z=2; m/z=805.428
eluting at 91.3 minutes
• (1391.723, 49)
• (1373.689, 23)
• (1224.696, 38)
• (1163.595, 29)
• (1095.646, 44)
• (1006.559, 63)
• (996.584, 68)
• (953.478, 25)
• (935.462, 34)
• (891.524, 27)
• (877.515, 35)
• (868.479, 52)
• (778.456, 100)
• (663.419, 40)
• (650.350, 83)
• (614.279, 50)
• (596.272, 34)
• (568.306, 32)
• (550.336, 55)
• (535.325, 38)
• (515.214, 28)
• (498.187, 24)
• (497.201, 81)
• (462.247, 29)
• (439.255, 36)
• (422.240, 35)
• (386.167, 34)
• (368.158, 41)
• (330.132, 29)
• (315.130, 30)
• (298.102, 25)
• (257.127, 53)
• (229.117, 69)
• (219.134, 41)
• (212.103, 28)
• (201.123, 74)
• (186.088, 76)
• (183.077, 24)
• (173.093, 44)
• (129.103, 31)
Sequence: EAGQEVKPGGPLIDLS
Confidence: 90%
Mods: none | Elemental formula: C70H116N18O25 | Calculated monoisotopic mass: 1608.8359 Da | Matched intensity: 65% | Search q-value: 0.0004 | Measured neutral mass: 1608.841 Da
Labelled peaks:
• (1391.723, 49) (b14)
• (1373.689, 23) (b14-18)
• (1224.696, 38) (y12)
• (1163.595, 29) (b12)
• (1095.646, 44) (y11)
• (1006.559, 63) (n/a)
• (996.584, 68) (y10)
• (953.478, 25) (b10)
• (935.462, 34) (b10-18)
• (891.524, 27) (n/a)
• (877.515, 35) (n/a)
• (868.479, 52) (y9)
• (778.456, 100) (n/a)
• (663.419, 40) (n/a)
• (650.350, 83) (n/a)
• (614.279, 50) (b6)
• (596.272, 34) (b6-18)
• (568.306, 32) (n/a)
• (550.336, 55) (n/a)
• (535.325, 38) (internal PGGPLI)
• (515.214, 28) (b5)
• (498.187, 24) (b5-17)
• (497.201, 81) (b5-18)
• (462.247, 29) (n/a)
• (439.255, 36) (internal PLID)
• (422.240, 35) (internal PGGPL)
• (386.167, 34) (b4)
• (368.158, 41) (b4-18)
• (330.132, 29) (n/a)
• (315.130, 30) (internal GQE)
• (298.102, 25) (n/a)
• (257.127, 53) (internal AGQ)
• (229.117, 69) (n/a)
• (219.134, 41) (y2)
• (212.103, 28) (internal PGG)
• (201.123, 74) (y2-18)
• (186.088, 76) (internal GQ)
• (183.077, 24) (b2-18)
• (173.093, 44) (a2)
• (129.103, 31) (n/a)

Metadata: The analysed material came from Danio rerio. Experimental condition: material: gut; genotype: wild type. Protease used: trypsin. The instrument in this experiment was Orbitrap Exploris 480; ions were fragmented by HCD.